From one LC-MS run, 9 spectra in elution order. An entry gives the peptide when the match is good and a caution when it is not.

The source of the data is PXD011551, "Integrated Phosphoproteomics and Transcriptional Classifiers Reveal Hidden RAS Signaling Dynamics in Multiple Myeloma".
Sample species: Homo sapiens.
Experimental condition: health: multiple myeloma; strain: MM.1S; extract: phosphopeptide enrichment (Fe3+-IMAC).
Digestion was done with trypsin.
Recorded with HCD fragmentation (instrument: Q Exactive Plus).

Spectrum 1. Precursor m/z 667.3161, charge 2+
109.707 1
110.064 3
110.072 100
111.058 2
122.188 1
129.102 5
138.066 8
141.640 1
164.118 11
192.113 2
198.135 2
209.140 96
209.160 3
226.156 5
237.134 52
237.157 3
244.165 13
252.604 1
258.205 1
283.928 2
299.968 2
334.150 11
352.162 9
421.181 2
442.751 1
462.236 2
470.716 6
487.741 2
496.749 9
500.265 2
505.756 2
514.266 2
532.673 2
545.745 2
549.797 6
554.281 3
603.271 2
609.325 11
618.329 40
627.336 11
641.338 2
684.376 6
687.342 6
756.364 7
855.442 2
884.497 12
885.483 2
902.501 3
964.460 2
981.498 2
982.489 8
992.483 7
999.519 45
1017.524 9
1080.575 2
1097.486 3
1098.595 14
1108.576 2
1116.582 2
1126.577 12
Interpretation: HVDSLSQRS[Phospho]PK (prob. 95%)
Taxon: Homo sapiens | Observed mass: 1332.618 Da
What each peak is:
* 110.072 = imm H
* 209.140 = a2
* 237.134 = b2
* 999.519 = y9-98
* 618.329 = parent-98^2
* 1098.595 = y10-98
* 244.165 = y2
* 884.497 = y8-98
* 334.150 = b3-18
* 352.162 = b3
* 496.749 = b9-98^2
* 982.489 = y8
* 992.483 = b9-98
* 684.376 = y6-98
* 549.797 = y10-98^2
* 129.102 = y1-18
* 226.156 = y2-18
* 1097.486 = y9
* 964.460 = y8-18
* 421.181 = b4-18
* 500.265 = y9-98^2
* 462.236 = b8^2
* 545.745 = b9^2
* 442.751 = y8-98^2

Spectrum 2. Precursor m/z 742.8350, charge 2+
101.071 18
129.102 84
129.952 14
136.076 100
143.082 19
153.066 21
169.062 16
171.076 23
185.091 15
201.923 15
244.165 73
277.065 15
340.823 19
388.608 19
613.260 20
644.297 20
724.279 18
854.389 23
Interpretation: EGSTQQLQTTS[Phospho]PK (prob. 75%) or EGSTQQLQT[Phospho]TSPK (prob. 5%) or EGSTQQLQTT[Phospho]SPK (prob. 5%)
These differ only in where the modification sits.
Taxon: Homo sapiens | Observed mass: 1483.655 Da
What each peak is, assuming the first:
* 129.102 = y1-18
* 244.165 = y2
* 854.389 = y7
* 613.260 = y5
* 101.071 = imm Q
* 724.279 = y6-17
* 169.062 = b2-18

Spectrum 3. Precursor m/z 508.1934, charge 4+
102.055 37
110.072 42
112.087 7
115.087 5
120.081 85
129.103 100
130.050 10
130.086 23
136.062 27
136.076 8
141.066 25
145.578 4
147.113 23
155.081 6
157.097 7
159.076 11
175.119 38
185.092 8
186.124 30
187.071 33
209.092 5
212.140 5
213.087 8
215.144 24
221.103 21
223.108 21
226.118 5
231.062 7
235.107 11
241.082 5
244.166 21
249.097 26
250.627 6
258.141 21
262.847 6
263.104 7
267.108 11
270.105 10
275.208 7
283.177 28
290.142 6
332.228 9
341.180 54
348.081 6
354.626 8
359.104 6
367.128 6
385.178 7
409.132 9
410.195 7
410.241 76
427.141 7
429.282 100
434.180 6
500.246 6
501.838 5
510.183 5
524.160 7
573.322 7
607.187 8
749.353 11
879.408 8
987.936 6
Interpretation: EHC[Carbamidomethyl]DT[Phospho]EGEADDFDPGKK (prob. 90%)
Taxon: Homo sapiens | Observed mass: 2028.744 Da
What each peak is:
* 429.282 = y4
* 129.103 = y1-18
* 120.081 = imm F
* 110.072 = imm H
* 102.055 = a1
* 283.177 = int(PGK)
* 249.097 = b2-18
* 215.144 = y4^2
* 147.113 = y1
* 130.086 = y1-17
* 267.108 = b2
* 332.228 = y3
* 409.132 = b3-18
* 427.141 = b3
* 524.160 = b4-18
* 275.208 = y2

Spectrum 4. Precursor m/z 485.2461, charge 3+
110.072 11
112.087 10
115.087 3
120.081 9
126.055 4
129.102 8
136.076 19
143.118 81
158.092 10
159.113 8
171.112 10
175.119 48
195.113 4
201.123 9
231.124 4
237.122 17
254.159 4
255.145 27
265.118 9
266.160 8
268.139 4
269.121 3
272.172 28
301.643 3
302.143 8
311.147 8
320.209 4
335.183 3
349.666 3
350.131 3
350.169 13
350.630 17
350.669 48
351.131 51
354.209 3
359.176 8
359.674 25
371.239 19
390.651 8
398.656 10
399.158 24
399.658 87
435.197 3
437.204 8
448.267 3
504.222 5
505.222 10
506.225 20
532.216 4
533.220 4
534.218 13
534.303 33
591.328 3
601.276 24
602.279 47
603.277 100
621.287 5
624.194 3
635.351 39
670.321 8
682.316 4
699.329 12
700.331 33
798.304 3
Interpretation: KHS[Phospho]LSSVTYVPR (prob. 55%) or KHSLS[Phospho]SVTYVPR (prob. 25%) or KHSLSS[Phospho]VTYVPR (prob. 15%)
These differ only in where the modification sits.
Taxon: Homo sapiens | Observed mass: 1452.716 Da
What each peak is, assuming the first:
* 175.119 = y1
* 635.351 = y5
* 534.303 = y4
* 272.172 = y2
* 255.145 = y2-17
* 136.076 = imm Y
* 371.239 = y3
* 110.072 = imm H
* 158.092 = y1-17
* 112.087 = imm R-17
* 266.160 = b2
* 254.159 = y2-18
* 335.183 = b3-98
* 448.267 = b4-98

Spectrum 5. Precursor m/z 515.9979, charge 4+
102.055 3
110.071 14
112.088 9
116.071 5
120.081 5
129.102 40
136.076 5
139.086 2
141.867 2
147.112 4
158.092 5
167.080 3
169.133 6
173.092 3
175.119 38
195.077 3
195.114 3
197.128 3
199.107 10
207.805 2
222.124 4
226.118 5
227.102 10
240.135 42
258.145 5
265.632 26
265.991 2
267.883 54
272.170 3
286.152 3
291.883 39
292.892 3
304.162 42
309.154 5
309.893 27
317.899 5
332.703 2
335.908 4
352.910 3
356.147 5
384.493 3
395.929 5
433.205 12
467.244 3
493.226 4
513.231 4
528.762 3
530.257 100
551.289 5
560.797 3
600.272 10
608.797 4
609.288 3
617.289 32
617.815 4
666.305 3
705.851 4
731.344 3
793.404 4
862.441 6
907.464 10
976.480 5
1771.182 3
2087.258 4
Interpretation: EKS[Phospho]PVREPVDNLSPEER (prob. 99%)
Taxon: Homo sapiens | Observed mass: 2059.962 Da
What each peak is:
* 530.257 = y4
* 304.162 = y2
* 240.135 = b2-18
* 175.119 = y1
* 617.289 = y5
* 265.632 = y4^2
* 433.205 = y3
* 227.102 = int(EP)
* 199.107 = int(EP-28)
* 112.088 = imm R-17
* 169.133 = int(PV-28)
* 258.145 = b2
* 158.092 = y1-17
* 356.147 = int(PEE)
* 513.231 = y4-17
* 493.226 = b8-18^2
* 609.288 = b10^2
* 666.305 = b11^2
* 102.055 = a1
* 286.152 = y2-18
* 197.128 = int(PV)

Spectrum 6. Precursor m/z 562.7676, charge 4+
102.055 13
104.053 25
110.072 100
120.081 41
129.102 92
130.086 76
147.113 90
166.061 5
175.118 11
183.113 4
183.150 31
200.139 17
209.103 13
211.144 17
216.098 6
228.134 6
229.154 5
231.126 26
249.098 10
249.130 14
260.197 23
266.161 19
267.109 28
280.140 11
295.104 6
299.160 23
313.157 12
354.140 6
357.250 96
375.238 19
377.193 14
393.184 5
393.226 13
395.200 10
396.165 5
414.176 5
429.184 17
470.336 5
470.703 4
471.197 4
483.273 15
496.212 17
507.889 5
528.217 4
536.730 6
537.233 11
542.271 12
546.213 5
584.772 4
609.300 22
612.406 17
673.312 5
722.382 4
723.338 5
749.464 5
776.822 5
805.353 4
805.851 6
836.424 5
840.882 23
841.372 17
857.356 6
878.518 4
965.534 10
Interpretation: KHEFMS[Phospho]DTNLSEHAAIPLK (prob. 90%) or KHEFMSDT[Phospho]NLSEHAAIPLK (prob. 5%)
These differ only in where the modification sits.
Taxon: Homo sapiens | Observed mass: 2247.041 Da
What each peak is, assuming the first:
* 110.072 = imm H
* 357.250 = y3
* 129.102 = y1-18
* 147.113 = y1
* 130.086 = y1-17
* 120.081 = imm F
* 183.150 = int(IP-28)
* 267.109 = int(HE)
* 104.053 = imm M
* 840.882 = b15-98^2
* 260.197 = y2
* 375.238 = y7^2
* 266.161 = b2
* 200.139 = int(NL-28)
* 429.184 = b7-98^2
* 612.406 = y6
* 211.144 = int(IP)
* 483.273 = y9^2
* 377.193 = b3-18
* 249.130 = b2-17
* 102.055 = imm E
* 209.103 = int(HA)
* 393.226 = int(HAAI)
* 542.271 = b4
* 280.140 = int(HAA)
* 965.534 = y9
* 395.200 = b3
* 249.098 = int(HE-18)
* 805.851 = b14-98^2 13C
* 228.134 = int(NL)
* 536.730 = b9-98^2
* 354.140 = int(SEH)
* 216.098 = int(TN)
* 857.356 = b7-98
* 673.312 = b5
* 396.165 = int(HEF-18)
* 546.213 = b13^3
* 414.176 = int(HEF)
* 749.464 = y7
* 470.336 = y4
* 805.353 = b14-98^2
* 878.518 = y8

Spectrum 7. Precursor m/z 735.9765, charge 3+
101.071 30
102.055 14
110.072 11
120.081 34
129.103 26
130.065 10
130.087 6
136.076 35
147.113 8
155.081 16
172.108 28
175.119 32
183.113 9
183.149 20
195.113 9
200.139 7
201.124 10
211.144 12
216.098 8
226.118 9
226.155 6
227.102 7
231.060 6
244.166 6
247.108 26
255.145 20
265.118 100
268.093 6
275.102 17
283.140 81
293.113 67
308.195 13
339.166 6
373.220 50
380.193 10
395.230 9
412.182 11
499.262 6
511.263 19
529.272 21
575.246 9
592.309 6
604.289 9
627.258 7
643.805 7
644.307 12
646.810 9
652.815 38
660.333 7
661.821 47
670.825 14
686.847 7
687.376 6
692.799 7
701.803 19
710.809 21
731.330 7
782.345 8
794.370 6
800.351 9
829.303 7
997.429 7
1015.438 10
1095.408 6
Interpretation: EYIPGQPPLSQS[Phospho]SDSS[Phospho]PTR (prob. 40%) or EYIPGQPPLS[Phospho]QSSDSS[Phospho]PTR (prob. 25%) or EYIPGQPPLSQS[Phospho]SDS[Phospho]SPTR (prob. 15%) or EYIPGQPPLS[Phospho]QSSDS[Phospho]SPTR (prob. 10%)
These differ only in where the modification sits.
Taxon: Homo sapiens | Observed mass: 2204.908 Da
What each peak is, assuming the first:
* 265.118 = a2
* 283.140 = int(PGQ)
* 293.113 = b2
* 373.220 = y3
* 136.076 = imm Y
* 175.119 = y1
* 101.071 = imm Q
* 710.809 = y13-98^2
* 529.272 = y5-98
* 275.102 = b2-18
* 102.055 = a1
* 308.195 = int(PPL)
* 644.307 = y6-98
* 380.193 = int(PGQP)
* 395.230 = int(PPLS)
* 731.330 = y7-98
* 829.303 = y7

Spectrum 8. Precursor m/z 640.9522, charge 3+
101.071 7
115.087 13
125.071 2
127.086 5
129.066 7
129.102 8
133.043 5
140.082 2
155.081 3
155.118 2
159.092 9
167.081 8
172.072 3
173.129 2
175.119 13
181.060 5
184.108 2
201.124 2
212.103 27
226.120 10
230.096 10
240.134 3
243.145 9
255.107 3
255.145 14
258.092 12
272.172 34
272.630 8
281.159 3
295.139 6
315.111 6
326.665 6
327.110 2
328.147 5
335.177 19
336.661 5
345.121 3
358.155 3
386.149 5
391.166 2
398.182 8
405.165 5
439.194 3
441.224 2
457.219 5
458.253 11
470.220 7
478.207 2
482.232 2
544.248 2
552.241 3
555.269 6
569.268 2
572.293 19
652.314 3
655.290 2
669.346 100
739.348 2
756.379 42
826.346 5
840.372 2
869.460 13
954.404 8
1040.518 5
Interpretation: AGPC[Carbamidomethyl]SLS[Phospho]QGNLSPNWPR (prob. 70%) or AGPC[Carbamidomethyl]S[Phospho]LSQGNLSPNWPR (prob. 30%)
These differ only in where the modification sits.
Taxon: Homo sapiens | Observed mass: 1919.835 Da
What each peak is, assuming the first:
* 669.346 = y5
* 756.379 = y6
* 272.172 = y2
* 212.103 = int(PN)
* 335.177 = y5^2
* 572.293 = y4
* 255.145 = y2-17
* 175.119 = y1
* 869.460 = y7
* 258.092 = int(PC[Carbamidomethyl])
* 458.253 = y3
* 230.096 = int(PC[Carbamidomethyl]-28)
* 226.120 = b3
* 159.092 = imm W
* 398.182 = int(PNW)
* 954.404 = b10-98
* 129.066 = b2
* 101.071 = a2
* 555.269 = y4-17
* 315.111 = int(GPC[Carbamidomethyl])
* 326.665 = y5-17^2
* 386.149 = b4
* 1040.518 = y9
* 133.043 = imm C(cam)
* 127.086 = int(GP-28)
* 652.314 = y5-17
* 155.081 = int(GP)
* 172.072 = int(GN)
* 345.121 = int(PC[Carbamidomethyl]S)
* 358.155 = a4
* 201.124 = int(SL)
* 327.110 = int(PC[Carbamidomethyl]S-18)
* 739.348 = y6-17
* 655.290 = b7-98
* 184.108 = int(PN-28)
* 441.224 = y3-17
* 840.372 = b9-98
* 173.129 = int(SL-28)

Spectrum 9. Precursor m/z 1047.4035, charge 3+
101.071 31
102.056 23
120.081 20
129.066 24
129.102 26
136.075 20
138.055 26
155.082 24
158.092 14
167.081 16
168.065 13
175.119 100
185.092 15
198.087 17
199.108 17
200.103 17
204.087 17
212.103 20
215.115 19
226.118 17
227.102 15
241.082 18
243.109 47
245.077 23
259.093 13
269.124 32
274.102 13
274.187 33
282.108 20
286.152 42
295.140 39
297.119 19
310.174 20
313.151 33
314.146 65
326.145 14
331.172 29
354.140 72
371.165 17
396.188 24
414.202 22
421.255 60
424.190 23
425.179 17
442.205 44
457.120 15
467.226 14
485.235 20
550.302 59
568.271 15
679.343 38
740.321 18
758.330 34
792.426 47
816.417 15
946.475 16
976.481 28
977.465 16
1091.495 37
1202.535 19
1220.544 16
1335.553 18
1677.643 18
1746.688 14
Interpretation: AGGGAQPSQT[Phospho]ATGDPSDEDEDS[Phospho]DLEEFVR (prob. 30%) or AGGGAQPSQTATGDPS[Phospho]DEDEDS[Phospho]DLEEFVR (prob. 30%) or AGGGAQPS[Phospho]QTATGDPSDEDEDS[Phospho]DLEEFVR (prob. 20%) or AGGGAQPSQTAT[Phospho]GDPSDEDEDS[Phospho]DLEEFVR (prob. 20%)
These differ only in where the modification sits.
Taxon: Homo sapiens | Observed mass: 3139.189 Da
What each peak is, assuming the first:
* 175.119 = y1
* 314.146 = b5
* 421.255 = y3
* 550.302 = y4
* 792.426 = y6
* 243.109 = b4
* 442.205 = b6
* 286.152 = a5
* 295.140 = int(QPS-18)
* 679.343 = y5
* 1091.495 = y9-98
* 313.151 = int(QPS)
* 274.187 = y2
* 101.071 = a2
* 331.172 = y5-18^2
* 976.481 = y8-98
* 129.066 = b2
* 102.056 = imm E
* 424.190 = b6-18
* 245.077 = int(DE)
* 120.081 = imm F
* 215.115 = a4
* 241.082 = int(EE-18)
* 200.103 = int(AQ)
* 226.118 = int(QP)
* 425.179 = b6-17
* 1220.544 = y10-98
* 167.081 = int(PS-18)
* 185.092 = int(PS)
* 158.092 = a3
* 259.093 = int(EE)
* 274.102 = int(TGD)